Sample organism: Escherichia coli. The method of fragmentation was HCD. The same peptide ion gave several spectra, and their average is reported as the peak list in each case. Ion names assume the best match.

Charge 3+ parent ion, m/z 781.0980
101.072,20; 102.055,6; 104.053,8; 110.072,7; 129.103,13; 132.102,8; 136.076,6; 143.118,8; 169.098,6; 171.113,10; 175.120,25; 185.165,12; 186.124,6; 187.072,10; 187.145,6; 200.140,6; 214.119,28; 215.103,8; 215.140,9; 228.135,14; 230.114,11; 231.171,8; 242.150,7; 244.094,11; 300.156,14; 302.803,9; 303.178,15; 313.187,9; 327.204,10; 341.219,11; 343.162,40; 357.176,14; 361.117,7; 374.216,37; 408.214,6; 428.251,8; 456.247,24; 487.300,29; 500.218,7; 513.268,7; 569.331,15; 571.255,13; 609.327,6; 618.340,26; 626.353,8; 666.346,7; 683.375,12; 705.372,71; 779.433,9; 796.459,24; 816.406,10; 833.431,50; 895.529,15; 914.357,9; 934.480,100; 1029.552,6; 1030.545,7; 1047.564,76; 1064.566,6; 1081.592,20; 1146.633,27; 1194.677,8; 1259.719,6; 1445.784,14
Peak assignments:
175.120 → y1 +R
303.178 → y2 +Q
374.216 → y3 +A
487.300 → y4 +L
618.340 → y5 +M
705.372 → y6 +S
833.431 → y7 +Q
934.480 → y8 +T
1047.564 → y9 +I
1146.633 → y10 +V
1259.719 → y11 +L
1445.784 → y13 +GE
215.103 → b2 +VD
343.162 → b3 +Q
456.247 → b4 +L
569.331 → b5 +I
816.406 → y7-NH3
408.214 → y7-H2O²⁺
1029.552 → y9-H2O
1030.545 → y9-NH3
666.346 → b6-H2O
779.433 → b7-H2O
1064.566 → b10-H2O
428.251 → a4
187.072 → internal GE
187.145 → internal IT-CO
215.140 → internal IT
230.114 → internal TQ
242.150 → internal QL
244.094 → internal DQ
300.156 → internal GEL
313.187 → internal LAQ
357.176 → internal DQL
101.072 → Imm-Q
102.055 → Imm-E
104.053 → Imm-M
Peptide: VDQLIN[+0.9840]LVGELVITQSMLAQR
Certainty: 99%
Modifications: deamidation on N6
Intensity explained: 71%
Cleavages seen: 16 of 20
Source protein: Chemotaxis protein CheA (cheA, P07363)
Protein positions: 271-291